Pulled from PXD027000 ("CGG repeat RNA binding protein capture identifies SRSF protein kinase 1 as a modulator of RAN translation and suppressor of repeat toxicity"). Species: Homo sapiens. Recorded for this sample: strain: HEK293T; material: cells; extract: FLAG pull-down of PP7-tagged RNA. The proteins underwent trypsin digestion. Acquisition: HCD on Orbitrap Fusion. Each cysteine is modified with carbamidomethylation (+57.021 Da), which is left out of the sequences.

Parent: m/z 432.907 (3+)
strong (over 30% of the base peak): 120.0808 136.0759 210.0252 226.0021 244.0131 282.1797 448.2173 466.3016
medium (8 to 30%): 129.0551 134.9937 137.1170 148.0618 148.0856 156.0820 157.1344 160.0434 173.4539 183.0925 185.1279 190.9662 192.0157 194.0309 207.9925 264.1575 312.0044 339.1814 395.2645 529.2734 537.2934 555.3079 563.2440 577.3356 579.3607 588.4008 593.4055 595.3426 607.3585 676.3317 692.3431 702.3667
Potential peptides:
* K[Label:13C(6)15N(2)]FAEAFEAIPR[Label:13C(6)15N(4)] (prob. 0.99)
Modifications: a heavy SILAC label on K1 and a heavy SILAC label on R11
Theoretical neutral mass: 1295.6993 Da
Share of listed intensity explained: 30%
Residues whose order the peaks leave open: K1-A5
Fragment matches: 120.0808 imm F | 185.1279 y1+ | 282.1797 y2+ | 395.2645 y3+ | 466.3016 y4+ | 537.2934 b5-H2O+ | 555.3079 b5+ | 577.3356 y5-H2O+ | 595.3426 y5+ | 702.3667 b6+